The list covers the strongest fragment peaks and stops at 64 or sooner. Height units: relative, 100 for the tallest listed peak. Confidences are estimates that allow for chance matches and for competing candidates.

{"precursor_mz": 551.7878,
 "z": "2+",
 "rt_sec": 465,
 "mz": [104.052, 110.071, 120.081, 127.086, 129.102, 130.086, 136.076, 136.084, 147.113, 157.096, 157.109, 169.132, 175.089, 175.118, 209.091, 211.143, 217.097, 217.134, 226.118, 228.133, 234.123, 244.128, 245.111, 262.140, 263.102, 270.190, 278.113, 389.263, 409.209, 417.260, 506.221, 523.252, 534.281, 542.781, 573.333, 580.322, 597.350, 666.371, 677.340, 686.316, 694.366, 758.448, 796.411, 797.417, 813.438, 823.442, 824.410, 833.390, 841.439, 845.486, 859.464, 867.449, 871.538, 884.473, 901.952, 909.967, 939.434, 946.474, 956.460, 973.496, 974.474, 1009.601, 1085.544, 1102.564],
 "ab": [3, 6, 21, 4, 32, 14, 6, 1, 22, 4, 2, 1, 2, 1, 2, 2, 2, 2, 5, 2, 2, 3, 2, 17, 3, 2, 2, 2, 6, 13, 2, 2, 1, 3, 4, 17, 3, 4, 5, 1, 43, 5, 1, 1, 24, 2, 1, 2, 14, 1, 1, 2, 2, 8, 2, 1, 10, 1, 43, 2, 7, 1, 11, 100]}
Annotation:
147.11 → y1 +K
262.14 → y2 +D
409.21 → y3 +F
523.25 → y4 +N
686.32 → y5 +Y
833.39 → y6 +F
946.47 → y7 +L
270.19 → b2 +RL
417.26 → b3 +F
580.32 → b4 +Y
694.37 → b5 +N
841.44 → b6 +F
956.46 → b7 +D
129.10 → y1-H2O
130.09 → y1-NH3
244.13 → y2-H2O
245.11 → y2-NH3
506.22 → y4-NH3
677.34 → b5-NH3
824.41 → b6-NH3
939.43 → b7-NH3
389.26 → a3
666.37 → a5
813.44 → a6
542.78 → parent-H2O^2+
1102.56 → parent
263.10 → int(FD)
278.11 → int(YN)
120.08 → imm(F)
136.08 → imm(Y)
Shortlist: {"RLFYNFDK": 0.99}
Modifications: none
Molecular formula: C53H75N13O13
Backbone bonds with an ion: 7 of 7
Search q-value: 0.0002
Order not fixed by the main ion series: none

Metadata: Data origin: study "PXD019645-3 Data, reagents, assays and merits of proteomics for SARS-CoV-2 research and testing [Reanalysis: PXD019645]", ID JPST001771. Conditions of this sample: material: cells. Protein digestion was performed with trypsin. Data acquired on Orbitrap Fusion Lumos.